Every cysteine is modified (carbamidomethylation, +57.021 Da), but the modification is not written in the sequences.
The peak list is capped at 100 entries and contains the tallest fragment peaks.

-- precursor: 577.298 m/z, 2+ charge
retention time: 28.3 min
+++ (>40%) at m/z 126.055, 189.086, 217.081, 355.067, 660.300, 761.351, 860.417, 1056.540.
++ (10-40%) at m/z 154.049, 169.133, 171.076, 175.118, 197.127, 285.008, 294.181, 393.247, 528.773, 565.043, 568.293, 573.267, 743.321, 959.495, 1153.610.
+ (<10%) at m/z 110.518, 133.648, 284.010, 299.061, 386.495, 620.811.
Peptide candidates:
  PPVVTSSSHSR: very strong
PTMs: none; Chemical formula: C48H80N16O17; From protein: Transcription factor SOX-2 (SOX2, P48431); Protein positions: 252-262; Order not fixed by the main ion series: S7-S10
Explained peaks: 761.35 [y7], 189.09 [TS internal], 860.42 [y8], 1056.54 [y10], 660.30 [y6], 528.77 [y10++], 169.13 [PV-CO internal], 197.13 [PV internal], 573.27 [y5], 171.08 [TS-H2O internal], 393.25 [b4], 294.18 [b3], 175.12 [y1], 568.29 [p-H2O++], 959.50 [y9]

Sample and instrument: Organism(s): Homo sapiens. Peptide fragmentation: HCD.